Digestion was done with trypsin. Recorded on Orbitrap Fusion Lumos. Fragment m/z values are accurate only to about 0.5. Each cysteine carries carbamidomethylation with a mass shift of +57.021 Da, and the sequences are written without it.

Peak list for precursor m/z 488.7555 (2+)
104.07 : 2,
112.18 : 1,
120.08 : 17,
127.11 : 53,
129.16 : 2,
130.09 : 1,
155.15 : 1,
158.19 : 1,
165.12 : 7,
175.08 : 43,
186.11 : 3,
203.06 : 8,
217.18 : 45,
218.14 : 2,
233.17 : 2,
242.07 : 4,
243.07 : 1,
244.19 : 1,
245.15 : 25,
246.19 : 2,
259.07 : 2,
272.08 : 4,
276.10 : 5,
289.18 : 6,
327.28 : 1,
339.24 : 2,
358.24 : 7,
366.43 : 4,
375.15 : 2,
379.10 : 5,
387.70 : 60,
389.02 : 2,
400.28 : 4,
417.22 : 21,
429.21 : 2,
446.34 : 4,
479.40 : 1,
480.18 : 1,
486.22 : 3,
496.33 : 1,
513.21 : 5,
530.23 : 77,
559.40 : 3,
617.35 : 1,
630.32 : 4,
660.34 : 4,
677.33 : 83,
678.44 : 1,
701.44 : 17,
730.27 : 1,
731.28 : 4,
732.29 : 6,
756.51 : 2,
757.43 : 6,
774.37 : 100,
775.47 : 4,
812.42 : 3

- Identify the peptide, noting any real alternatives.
  AMPFLQNR
How sure: almost certain, 99%

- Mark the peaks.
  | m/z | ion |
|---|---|
| 289.18 | y2 |
| 417.22 | y3 |
| 530.23 | y4 |
| 677.33 | y5 |
| 774.37 | y6 |
| 387.70 | y6++ |
| 203.06 | b2 |
| 513.21 | y4-NH3 |
| 757.43 | y6-NH3 |
| 175.08 | y1 or a2 |
| 104.07 | imm(M) |
| 120.08 | imm(F) |
| 678.44 | y5 iso1 |
| 775.47 | y6 iso1 |

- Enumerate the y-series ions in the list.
  y2, y3, y4, y5 and y6.

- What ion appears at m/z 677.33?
  Ion y5 is the peak at m/z 677.33: the last 5 residues (FLQNR), charge 1+.

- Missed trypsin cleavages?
  No missed sites.